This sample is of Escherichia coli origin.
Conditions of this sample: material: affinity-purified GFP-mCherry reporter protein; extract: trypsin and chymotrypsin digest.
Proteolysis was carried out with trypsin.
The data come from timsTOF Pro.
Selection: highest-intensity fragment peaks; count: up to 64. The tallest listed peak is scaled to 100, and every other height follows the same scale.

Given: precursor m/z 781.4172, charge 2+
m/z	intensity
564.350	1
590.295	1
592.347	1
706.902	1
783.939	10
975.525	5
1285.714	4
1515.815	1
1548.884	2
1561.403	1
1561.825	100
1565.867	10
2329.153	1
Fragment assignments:
1285.714	y11
1561.825	parent
Peptide call: FEGDT[+27.9949]LVNRIELK (doubtful); else FEGDTLVNRIELK[+27.9949] (doubtful)
The doubt is over which residue is modified.
Observed mass: 1560.820 Da